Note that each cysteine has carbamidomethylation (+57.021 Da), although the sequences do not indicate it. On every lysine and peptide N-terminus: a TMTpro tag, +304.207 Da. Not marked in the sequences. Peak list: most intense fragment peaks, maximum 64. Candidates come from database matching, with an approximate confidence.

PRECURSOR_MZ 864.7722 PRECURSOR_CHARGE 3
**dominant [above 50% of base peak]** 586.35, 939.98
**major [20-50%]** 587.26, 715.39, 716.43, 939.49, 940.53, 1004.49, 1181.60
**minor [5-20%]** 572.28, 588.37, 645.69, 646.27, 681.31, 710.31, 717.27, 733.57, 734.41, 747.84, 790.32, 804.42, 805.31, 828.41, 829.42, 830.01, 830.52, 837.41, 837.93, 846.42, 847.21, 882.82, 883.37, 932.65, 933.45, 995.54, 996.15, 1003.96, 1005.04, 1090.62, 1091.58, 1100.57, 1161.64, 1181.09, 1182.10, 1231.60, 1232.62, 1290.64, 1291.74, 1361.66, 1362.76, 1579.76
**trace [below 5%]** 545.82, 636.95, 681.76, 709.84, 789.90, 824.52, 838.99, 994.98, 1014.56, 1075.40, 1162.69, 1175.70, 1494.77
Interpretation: TLDVAQGTAEAGCWLEPSAVGR
Reliability: high
PTMs: only the fixed ones | Precursor mass error: -1.0 ppm | Intensity explained: 47% | Cleavages seen: 13 of 21 | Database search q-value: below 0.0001 | Source protein: N-acetyltransferase domain-containing protein (KY5_0925c, A0A291Q351) | Precursor neutral mass: 2591.295 Da
Fragment ions: 586.35 (y6); 1004.49 (b16^2); 715.39 (y7); 587.26 (y6 13C); 939.49 (b15^2); 804.42 (b5); 883.37 (b14^2); 733.57 (b4); 710.31 (b12^2); 1361.66 (b11); 1181.09 (b20^2); 681.31 (b11^2); 828.41 (y8); 1290.64 (b10); 932.65 (b6); 1231.60 (y11); 734.41 (b4 13C); 805.31 (b5 13C); 1090.62 (b8); 1161.64 (b9); 789.90 (b13^2); 1014.56 (y9); 1162.69 (b9 13C); 994.98 (b16-H2O^2)

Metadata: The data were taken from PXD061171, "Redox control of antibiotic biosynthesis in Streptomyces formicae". In terms of species, the sample is from Streptomyces formicae. Recorded for this sample: material: whole-cell biomass; medium: SFM agar; time: 5 days growth. Enzymatic digestion was performed using trypsin. Fragmentation by CID; spectra measured on Orbitrap Eclipse. Fragments were measured at unit resolution, so match them within 0.5 m/z.